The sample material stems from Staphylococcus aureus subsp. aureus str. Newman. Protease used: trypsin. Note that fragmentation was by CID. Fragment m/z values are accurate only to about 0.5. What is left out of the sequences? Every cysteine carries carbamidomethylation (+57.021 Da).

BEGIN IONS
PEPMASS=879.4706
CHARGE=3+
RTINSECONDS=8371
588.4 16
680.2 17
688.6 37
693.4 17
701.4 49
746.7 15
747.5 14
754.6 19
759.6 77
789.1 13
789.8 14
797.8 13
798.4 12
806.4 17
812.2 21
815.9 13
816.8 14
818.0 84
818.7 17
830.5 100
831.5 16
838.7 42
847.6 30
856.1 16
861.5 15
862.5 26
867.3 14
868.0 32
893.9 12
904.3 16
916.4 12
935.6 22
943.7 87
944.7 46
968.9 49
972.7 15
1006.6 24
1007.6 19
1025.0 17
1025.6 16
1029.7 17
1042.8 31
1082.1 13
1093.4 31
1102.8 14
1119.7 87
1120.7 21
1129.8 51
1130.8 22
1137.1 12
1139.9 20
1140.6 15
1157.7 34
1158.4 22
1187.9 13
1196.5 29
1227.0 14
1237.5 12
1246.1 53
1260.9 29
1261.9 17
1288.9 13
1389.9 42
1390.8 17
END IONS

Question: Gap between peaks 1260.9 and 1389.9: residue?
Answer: Difference 129.0, in line with glutamate (E) (residue mass 129.0).

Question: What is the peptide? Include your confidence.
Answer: ANHEQIIEAIKEMSVLELNDLVK
Confidence: 99%

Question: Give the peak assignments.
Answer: 588.4: y5; 701.4: y6; 830.5: y7; 943.7: y8; 1042.8: y9; 1129.8: y10; 1260.9: y11; 1389.9: y12; 759.6: y13^2+; 916.4: y16^2+; 972.7: y17^2+; 1093.4: y19^2+; 1157.7: y20^2+; 818.0: y21^3+; 693.4: b6; 935.6: b8; 1006.6: b9; 1119.7: b10; 754.6: b13^2+; 847.6: b15^2+; 904.3: b16^2+; 968.9: b17^2+; 1082.1: b19^2+; 1139.9: b20^2+; 1196.5: b21^2+; 1246.1: b22^2+; 680.2: b12-18^2+; 789.1: b14-18^2+; 838.7: b15-18^2+; 831.5: y7 isotope; 944.7: y8 isotope; 1007.6: b9 isotope; 1120.7: b10 isotope; 1130.8: y10 isotope; 1261.9: y11 isotope; 1390.8: y12 isotope

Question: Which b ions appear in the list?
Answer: b6, b8, b9, b10, b13, b15, b16, b17, b19, b20, b21 and b22.

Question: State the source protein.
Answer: Large ribosomal subunit protein bL12 (rplL, A6QEJ2), residues 2 to 24.

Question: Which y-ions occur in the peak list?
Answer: y5, y6, y7, y8, y9, y10, y11, y12, y13, y16, y17, y19, y20 and y21.

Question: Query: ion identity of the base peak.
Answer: It is y7 at m/z 830.5: the last 7 residues (ELNDLVK), charge 1+.